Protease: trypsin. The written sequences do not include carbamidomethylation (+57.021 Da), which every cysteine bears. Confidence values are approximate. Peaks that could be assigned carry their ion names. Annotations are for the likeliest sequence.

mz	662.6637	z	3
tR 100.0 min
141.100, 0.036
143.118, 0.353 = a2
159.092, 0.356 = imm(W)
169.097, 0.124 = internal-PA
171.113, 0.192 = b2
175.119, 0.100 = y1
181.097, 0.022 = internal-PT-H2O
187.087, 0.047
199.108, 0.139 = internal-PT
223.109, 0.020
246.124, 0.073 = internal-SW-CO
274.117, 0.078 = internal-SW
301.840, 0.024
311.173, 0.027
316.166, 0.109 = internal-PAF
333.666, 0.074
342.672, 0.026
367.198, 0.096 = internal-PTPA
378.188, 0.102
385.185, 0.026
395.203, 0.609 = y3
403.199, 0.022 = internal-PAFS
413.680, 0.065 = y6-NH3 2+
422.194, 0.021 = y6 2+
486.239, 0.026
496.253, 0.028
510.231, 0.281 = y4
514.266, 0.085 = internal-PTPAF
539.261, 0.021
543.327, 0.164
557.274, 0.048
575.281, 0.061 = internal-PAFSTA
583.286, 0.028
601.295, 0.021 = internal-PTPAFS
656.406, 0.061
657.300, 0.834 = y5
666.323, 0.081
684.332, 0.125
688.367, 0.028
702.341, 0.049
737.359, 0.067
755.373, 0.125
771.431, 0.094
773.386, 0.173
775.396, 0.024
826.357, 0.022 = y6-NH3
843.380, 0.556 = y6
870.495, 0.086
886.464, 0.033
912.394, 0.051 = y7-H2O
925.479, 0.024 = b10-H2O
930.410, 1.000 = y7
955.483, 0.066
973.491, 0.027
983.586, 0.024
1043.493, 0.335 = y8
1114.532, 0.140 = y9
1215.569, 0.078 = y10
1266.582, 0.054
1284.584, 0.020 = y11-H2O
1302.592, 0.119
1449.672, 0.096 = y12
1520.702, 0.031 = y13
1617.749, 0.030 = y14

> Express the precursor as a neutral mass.
It is 1984.969 Da, since (m/z − 1.00728) × 3 gives that value.

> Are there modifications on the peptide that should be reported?
No, none to report.

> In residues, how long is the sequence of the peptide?
18 residues long.

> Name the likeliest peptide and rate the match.
GIPTPAFSTALSWFDGYR 0.99

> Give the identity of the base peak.
The peak at m/z 930.410 is the ion y7, which here means the last 7 residues (SWFDGYR), charge 1+.

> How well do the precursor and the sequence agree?
Referenced to the computed m/z of 662.6634, the error is +0.5 ppm.

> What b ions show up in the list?
b2.